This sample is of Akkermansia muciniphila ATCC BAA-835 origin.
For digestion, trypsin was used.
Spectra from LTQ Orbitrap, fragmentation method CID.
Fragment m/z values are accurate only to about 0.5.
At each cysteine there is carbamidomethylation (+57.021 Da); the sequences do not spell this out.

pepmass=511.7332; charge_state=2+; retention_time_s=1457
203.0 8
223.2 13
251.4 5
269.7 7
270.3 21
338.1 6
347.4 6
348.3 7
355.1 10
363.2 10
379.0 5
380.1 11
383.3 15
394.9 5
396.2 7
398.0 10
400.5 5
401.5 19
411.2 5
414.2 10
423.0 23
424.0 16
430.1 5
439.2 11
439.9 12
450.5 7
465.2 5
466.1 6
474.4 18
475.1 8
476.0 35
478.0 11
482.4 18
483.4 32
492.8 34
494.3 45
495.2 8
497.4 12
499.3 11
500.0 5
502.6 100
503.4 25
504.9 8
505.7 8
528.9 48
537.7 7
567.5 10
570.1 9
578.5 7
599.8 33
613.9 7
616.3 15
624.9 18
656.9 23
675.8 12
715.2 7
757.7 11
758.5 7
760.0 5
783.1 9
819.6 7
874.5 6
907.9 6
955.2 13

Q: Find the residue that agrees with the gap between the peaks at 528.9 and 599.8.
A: The distance between the peaks is 70.9, which fits the residue mass of alanine (A), 71.0.

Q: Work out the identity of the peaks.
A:
423.0 y3
494.3 y4
495.2 y4 isotope
502.6 precursor-H2O++
528.9 b4
599.8 b5
656.9 y5

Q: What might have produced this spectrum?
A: DSYYATFR - highly likely, 95%